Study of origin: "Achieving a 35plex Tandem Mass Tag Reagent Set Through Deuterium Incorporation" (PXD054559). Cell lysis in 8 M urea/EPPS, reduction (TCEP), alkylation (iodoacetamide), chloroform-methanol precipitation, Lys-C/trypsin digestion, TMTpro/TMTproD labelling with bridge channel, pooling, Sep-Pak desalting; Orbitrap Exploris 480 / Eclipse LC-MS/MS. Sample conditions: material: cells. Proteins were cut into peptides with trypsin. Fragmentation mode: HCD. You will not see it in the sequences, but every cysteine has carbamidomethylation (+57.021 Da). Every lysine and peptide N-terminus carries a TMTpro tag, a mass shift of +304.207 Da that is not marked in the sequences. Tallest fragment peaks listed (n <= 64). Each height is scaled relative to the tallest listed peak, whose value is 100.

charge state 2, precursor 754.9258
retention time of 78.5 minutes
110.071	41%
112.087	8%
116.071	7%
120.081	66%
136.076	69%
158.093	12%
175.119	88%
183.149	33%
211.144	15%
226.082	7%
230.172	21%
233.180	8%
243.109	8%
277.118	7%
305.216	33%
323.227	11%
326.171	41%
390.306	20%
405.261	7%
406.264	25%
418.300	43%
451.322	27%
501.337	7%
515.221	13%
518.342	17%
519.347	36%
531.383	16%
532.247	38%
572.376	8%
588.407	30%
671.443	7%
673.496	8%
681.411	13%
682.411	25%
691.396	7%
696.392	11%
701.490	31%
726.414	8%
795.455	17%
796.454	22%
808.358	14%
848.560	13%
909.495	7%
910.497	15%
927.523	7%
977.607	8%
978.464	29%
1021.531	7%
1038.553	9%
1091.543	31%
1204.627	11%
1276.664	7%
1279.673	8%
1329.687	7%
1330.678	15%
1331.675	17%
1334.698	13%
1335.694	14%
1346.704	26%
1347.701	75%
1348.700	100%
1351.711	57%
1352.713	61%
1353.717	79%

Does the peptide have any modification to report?
Negative.

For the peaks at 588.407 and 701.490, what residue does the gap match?
For a gap of 113.083, the match is leucine or isoleucine (L/I), with residue mass 113.084.

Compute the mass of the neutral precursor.
M = (m/z − 1.00728) × 2 = 1507.837 Da.

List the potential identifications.
- LLGIFENQDR | almost certain, 99%

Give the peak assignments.
175.119,y(1)
120.081,imm F
418.300,b(1)
532.247,y(4)
305.216,tag ion
701.490,b(4)
1091.543,y(9)
588.407,b(3)
978.464,y(8)
390.306,a(1)
531.383,b(2)
808.358,y(6)
515.221,y(4)-NH3
848.560,b(5)
158.093,y(1)-NH3
673.496,a(4)
112.087,imm R-NH3
977.607,b(6)

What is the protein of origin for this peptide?
Diphosphoinositol polyphosphate phosphohydrolase 2 (NUDT4, Q9NZJ9), residues 80 to 89.

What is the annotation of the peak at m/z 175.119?
The ion y(1) gives the peak at m/z 175.119; it corresponds to the last residue (R), charge 1+.